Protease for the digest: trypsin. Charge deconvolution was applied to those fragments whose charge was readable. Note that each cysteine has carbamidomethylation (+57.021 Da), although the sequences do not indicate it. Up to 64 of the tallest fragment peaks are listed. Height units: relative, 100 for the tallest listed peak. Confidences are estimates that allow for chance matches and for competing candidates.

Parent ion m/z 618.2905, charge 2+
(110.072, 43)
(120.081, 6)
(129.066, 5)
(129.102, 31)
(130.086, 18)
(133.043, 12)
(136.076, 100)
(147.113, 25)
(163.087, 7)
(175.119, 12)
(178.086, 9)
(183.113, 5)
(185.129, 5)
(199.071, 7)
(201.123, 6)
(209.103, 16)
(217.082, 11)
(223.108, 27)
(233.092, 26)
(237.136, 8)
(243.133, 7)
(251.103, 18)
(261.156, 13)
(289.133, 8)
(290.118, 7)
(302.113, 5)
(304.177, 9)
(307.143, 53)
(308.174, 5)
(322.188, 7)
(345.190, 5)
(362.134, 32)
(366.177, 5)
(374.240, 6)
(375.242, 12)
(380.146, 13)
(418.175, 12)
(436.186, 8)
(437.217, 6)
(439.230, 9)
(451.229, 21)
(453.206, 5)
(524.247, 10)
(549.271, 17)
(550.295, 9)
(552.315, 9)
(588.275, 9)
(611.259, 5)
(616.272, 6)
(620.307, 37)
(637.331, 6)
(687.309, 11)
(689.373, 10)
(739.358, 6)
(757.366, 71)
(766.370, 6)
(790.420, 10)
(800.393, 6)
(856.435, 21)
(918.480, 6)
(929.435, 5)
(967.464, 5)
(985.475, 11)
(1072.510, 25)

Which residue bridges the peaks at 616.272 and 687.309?
Spacing 71.037 -> alanine (A), residue mass 71.037.

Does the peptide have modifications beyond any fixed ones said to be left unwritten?
Negative.

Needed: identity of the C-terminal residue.
That is lysine (K).

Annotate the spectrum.
110.072 imm(H), 129.102 y1-H2O, 130.086 y1-NH3, 133.043 imm(C(cam)), 136.076 imm(Y), 147.113 y1, 185.129 AL internal, 199.071 SE-H2O internal, 209.103 HA internal, 217.082 SE internal, 223.108 a2, 233.092 b2-H2O, 237.136 VH internal, 243.133 LE internal, 251.103 b2, 289.133 y2-H2O, 290.118 y2-NH3, 307.143 y2, 308.174 VHA internal, 322.188 HAL internal, 362.134 b3-H2O, 366.177 EVH internal, 380.146 b3, 418.175 y3-H2O, 436.186 y3, 437.217 EVHA internal, 451.229 HALE internal, 453.206 SEVH internal, 549.271 y4, 588.275 a5, 616.272 b5, 620.307 y5, 687.309 b6, 739.358 y6-H2O, 757.366 y6, 800.393 b7, 856.435 y7, 929.435 b8, 967.464 y8-H2O, 985.475 y8, 1072.510 y9

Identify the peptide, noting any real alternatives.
{"YSEVHALECK": 0.99}

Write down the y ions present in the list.
y1, y2, y3, y4, y5, y6, y7, y8 and y9.

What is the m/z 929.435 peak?
m/z 929.435: b8, the first 8 residues (YSEVHALE), charge 1+.